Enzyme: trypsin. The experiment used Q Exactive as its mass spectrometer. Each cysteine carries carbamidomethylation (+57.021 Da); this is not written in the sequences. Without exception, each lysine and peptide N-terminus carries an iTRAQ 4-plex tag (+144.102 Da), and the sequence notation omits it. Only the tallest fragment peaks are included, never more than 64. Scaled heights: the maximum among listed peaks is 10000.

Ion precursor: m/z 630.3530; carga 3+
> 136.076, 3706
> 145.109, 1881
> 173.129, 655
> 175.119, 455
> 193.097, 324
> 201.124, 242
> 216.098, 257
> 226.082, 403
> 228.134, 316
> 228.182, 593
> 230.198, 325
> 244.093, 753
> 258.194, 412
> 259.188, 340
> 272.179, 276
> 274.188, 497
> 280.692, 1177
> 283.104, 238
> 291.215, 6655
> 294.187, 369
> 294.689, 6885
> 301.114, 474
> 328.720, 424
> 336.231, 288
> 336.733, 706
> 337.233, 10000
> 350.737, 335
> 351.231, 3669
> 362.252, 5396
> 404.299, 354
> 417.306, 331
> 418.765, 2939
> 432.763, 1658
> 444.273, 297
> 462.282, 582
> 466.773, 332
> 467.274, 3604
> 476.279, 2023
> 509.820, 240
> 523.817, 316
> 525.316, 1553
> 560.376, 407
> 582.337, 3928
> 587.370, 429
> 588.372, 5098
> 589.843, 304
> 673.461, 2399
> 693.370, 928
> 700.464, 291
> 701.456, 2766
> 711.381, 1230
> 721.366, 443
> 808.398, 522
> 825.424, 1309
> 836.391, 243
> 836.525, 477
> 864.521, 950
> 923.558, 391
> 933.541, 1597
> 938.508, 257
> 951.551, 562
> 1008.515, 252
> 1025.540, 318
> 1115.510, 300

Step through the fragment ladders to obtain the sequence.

With m/z 630.3530 and charge 3+, the precursor has a neutral mass of 1888.037 Da.

y ions: C-terminus first, starting mass water plus a proton (19.018):
y1 291.215: +272.197 = K(+144.10)
y2 362.252: +71.037 = A
y3 525.316: +163.064 = Y
y4 582.337: +57.021 = G
y5 711.381: +129.044 = E
y6 825.424: +114.043 = N
y7 938.508: +113.084 = L/I
y8 1025.540: +87.032 = S
From the end of the y ladder to the whole peptide (MH+): 863.50 = an unresolved gap

b ladder as read from the N-terminus, with a proton (1.007) as the base:
b1 417.306: +416.299 = K(+144.10) with the terminal +144.10
b3 588.372: +171.066 = possibly G + N
b4 701.456: +113.084 = L/I
b5 864.521: +163.065 = Y
b6 951.551: +87.030 = S

These singly charged ions give only part of the sequence: K<gap 171.066>LYSLNEGYAK. Leu and Ile weigh the same, so both are written L.

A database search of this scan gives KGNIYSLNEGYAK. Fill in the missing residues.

GN weighs 171.064, for the gap of 171.066.
Calculated mass 1888.042 Da; observed 1888.037 Da.

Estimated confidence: almost certain
Assignments: 136.076 (immonium Y) | 145.109 (whole tag) | 173.129 (internal SL-28) | 201.124 (internal SL) | 216.098 (internal NE-28) | 226.082 (internal NE-18) | 228.134 (internal NI) | 244.093 (internal NE) | 274.188 (y1-17) | 283.104 (internal NEG-18) | 291.215 (y1) | 294.689 (b3^2) | 301.114 (internal NEG) | 351.231 (b4^2) | 362.252 (y2) | 417.306 (b1) | 432.763 (b5^2) | 467.274 (b6-18^2) | 476.279 (b6^2) | 523.817 (b7-18^2) | 525.316 (y3) | 560.376 (a3) | 582.337 (y4) | 588.372 (b3) | 589.843 (b8^2) | 673.461 (a4) | 693.370 (y5-18) | 701.456 (b4) | 711.381 (y5) | 808.398 (y6-17) | 825.424 (y6) | 836.525 (a5) | 864.521 (b5) | 923.558 (a6) | 933.541 (b6-18) | 938.508 (y7) | 951.551 (b6) | 1008.515 (y8-17) | 1025.540 (y8)